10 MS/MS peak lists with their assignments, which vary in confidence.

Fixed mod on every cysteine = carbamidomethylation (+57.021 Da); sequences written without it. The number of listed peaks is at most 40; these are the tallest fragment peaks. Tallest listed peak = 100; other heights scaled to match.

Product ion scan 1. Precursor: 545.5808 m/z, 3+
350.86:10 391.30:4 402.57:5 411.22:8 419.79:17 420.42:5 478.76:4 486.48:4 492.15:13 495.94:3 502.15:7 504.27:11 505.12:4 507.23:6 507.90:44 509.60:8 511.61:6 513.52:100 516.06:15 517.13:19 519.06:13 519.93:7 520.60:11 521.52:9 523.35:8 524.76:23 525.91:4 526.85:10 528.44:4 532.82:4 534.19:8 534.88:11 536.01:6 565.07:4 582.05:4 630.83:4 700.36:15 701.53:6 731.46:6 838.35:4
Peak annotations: no ion series assigned
Likeliest peptide: not identified
Neutral mass: 1633.721 Da

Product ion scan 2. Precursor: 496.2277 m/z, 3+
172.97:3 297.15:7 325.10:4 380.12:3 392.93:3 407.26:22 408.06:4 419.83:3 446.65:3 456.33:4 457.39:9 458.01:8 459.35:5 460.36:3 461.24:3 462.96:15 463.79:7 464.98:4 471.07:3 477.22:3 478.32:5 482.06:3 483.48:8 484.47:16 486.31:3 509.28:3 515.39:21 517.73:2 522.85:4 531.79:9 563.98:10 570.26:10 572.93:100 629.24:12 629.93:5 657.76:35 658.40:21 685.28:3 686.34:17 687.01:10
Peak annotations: no ion series assigned
Likeliest peptide: unknown
Neutral mass: 1485.661 Da

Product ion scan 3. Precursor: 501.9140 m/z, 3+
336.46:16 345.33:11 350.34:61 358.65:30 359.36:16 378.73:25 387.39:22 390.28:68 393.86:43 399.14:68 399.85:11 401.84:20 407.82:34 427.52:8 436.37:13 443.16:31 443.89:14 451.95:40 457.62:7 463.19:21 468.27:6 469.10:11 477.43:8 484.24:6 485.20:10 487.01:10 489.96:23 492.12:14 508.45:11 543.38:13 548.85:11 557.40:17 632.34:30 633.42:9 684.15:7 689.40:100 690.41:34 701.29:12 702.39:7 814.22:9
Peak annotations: y4 (390.28), y6 +EI (632.34), y7 +G (689.40), y7(2+) (345.33), y8(2+) +L (401.84), b6 (701.29), b7 +L (814.22), b7(2+) (407.82), b8(2+) +G (436.37), b10(2+) +EI (557.40), b6-NH3 (684.15), b7-H3PO4(2+) (358.65), b8-H3PO4(2+) (387.39), b9-H3PO4(2+) (451.95), b10-H3PO4(2+) (508.45), prec-H3PO4(3+) (469.10), y6 13C (633.42), y7 13C (690.41)
Likeliest peptide: SKS(+79.97)FGNLGEIGSVK picked at isotope +1 (prob. 0.85)
Calculated monoisotopic mass: 1501.7178 Da; Neutral mass: 1502.720 Da (M+1 peak)

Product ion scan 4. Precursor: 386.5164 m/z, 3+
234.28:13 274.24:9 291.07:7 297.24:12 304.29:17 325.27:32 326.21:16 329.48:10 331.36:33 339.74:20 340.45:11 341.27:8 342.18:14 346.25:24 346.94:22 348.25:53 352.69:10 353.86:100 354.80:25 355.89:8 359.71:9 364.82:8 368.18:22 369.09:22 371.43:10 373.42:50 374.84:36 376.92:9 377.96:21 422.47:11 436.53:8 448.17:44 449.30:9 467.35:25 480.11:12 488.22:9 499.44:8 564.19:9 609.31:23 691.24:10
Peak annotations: y2 +ER (304.29), y3 +Y (467.35), y3(2+) (234.28), y4(2+) +N (291.07), y5(2+) +P (339.74), b6 (691.24), b6(2+) (346.25), b6-H3PO4(2+) (297.24), b4 or y7(2+) (480.11), prec-H3PO4(3+) (353.86)
Likeliest peptide: KAS(+79.97)LPNYER (prob. 0.45)
Neutral mass: 1156.527 Da

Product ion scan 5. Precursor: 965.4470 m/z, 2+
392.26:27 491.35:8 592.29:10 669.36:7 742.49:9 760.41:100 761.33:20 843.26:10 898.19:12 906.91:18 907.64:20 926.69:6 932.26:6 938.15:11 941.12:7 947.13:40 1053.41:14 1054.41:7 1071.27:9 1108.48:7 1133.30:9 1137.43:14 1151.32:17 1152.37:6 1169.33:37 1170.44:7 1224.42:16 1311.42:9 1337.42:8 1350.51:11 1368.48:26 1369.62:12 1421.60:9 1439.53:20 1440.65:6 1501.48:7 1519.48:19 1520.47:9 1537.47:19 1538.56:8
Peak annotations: y4 (392.26), y5 +V (491.35), y6 +T (592.29), y8 +PA (760.41), y11 +S(+79.97)PI (1137.43), y12 +S (1224.42), y13 +S (1311.42), y14 +G (1368.48), y19(2+) (907.64), b12 (1169.33), b14 +PA (1337.42), b16 +TV (1537.47), y14-H2O (1350.51), y15-H2O (1421.60), b10-H2O (941.12), b12-H3PO4 (1071.27), b12-H2O (1151.32), b16-H2O (1519.48), y15 or b16-H3PO4 (1439.53), y8 13C (761.33), b12-H2O 13C (1152.37), b12 13C (1170.44), y14 13C (1369.62), b16-H2O 13C (1520.47), b16 13C (1538.56)
Likeliest peptide: DSSSIAGSSS(+79.97)PIPATVSTGK picked at isotope +1 (prob. 0.90)
Calculated monoisotopic mass: 1927.8776 Da; Neutral mass: 1928.879 Da (M+1 peak)

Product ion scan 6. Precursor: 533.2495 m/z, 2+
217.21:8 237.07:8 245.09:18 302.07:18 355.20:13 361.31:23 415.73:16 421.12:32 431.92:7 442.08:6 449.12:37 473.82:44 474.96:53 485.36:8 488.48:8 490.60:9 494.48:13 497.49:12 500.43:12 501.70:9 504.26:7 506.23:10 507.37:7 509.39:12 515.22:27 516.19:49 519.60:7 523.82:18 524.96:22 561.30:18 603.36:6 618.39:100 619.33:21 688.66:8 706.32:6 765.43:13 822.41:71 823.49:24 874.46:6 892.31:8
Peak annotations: no ion series assigned
Likeliest peptide: unidentified
Neutral mass: 1064.484 Da

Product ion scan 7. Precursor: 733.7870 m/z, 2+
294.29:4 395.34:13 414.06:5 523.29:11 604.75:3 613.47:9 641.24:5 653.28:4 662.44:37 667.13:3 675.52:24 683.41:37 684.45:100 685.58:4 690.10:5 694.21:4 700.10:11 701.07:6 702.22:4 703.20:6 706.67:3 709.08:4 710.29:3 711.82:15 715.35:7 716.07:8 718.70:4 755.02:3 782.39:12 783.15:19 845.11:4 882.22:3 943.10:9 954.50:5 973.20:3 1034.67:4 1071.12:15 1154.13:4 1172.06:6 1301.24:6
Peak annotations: no ion series assigned
Likeliest peptide: no reliable match
Neutral mass: 1465.559 Da

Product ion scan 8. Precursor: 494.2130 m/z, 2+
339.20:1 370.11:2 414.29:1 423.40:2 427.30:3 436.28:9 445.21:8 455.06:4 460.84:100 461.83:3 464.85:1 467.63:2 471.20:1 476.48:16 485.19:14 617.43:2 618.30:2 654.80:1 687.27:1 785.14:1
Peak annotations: no ion series assigned
Likeliest peptide: not identified
Neutral mass: 986.411 Da

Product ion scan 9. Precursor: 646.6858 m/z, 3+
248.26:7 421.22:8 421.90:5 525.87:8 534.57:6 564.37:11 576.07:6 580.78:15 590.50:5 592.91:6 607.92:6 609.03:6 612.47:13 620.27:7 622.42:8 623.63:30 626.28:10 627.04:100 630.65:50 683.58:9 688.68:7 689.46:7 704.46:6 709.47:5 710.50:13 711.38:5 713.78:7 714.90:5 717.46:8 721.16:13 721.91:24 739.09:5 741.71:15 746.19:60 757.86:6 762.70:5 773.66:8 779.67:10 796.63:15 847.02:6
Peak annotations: no ion series assigned
Likeliest peptide: no peptide assigned
Neutral mass: 1937.036 Da

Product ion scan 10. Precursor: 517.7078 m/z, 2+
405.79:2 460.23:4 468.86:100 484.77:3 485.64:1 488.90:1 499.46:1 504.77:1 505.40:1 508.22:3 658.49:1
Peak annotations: y6(2+) (405.79), prec-H3PO4(2+) (468.86)
Likeliest peptide: GS(+79.97)PNNYFR (prob. 0.40)
Neutral mass: 1033.401 Da

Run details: The sample was taken from Arabidopsis thaliana. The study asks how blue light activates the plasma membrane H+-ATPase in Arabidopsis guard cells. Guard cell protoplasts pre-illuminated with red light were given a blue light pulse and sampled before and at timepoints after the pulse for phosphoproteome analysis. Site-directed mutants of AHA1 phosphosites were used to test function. The protease here was trypsin. Spectra from LTQ Orbitrap. MS2 resolution: low (0.5 m/z tolerance).